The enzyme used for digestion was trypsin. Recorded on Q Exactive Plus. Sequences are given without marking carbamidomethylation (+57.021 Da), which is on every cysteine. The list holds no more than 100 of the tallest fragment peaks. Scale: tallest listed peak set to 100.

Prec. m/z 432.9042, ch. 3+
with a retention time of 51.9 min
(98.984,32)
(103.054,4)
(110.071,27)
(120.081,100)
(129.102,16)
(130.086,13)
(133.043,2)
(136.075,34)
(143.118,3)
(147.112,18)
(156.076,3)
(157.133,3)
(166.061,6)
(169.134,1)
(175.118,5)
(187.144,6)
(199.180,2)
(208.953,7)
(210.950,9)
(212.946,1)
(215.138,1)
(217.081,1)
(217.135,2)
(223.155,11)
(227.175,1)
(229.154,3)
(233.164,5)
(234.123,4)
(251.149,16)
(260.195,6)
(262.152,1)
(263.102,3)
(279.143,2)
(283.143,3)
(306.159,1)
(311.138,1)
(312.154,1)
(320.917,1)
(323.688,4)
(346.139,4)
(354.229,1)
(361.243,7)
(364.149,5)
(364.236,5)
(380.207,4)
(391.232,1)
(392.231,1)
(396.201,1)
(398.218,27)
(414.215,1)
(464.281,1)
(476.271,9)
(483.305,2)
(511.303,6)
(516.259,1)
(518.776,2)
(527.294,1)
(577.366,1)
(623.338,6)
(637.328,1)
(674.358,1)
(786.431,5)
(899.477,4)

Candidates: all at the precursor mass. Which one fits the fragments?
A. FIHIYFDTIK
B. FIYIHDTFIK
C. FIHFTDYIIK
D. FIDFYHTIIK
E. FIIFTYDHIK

It's A: FIHIYFDTIK. Ion matches (b and y): 10 for A, 5 for B, 6 for C, 4 for D and 3 for E.

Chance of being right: 0.99
Peak labels:
- 110.07: imm H
- 120.08: imm F
- 129.10: y(1)-H2O
- 130.09: y(1)-NH3
- 136.08: imm Y
- 147.11: y(1)
- 187.14: TI-CO internal
- 215.14: TI internal
- 217.08: DT internal
- 223.16: IH-CO internal
- 233.16: a(2)
- 251.15: IH internal
- 260.20: y(2)
- 263.10: FD internal
- 283.14: YF-CO internal
- 311.14: YF internal
- 346.14: FDT-H2O internal
- 361.24: y(3)
- 364.15: FDT internal
- 380.21: b(3)-H2O
- 398.22: b(3)
- 414.22: HIY internal
- 476.27: y(4)
- 483.31: a(4)
- 511.30: b(4)
- 518.78: y(8)^2
- 527.29: IHIY internal
- 623.34: y(5)
- 674.36: b(5)
- 899.48: y(7)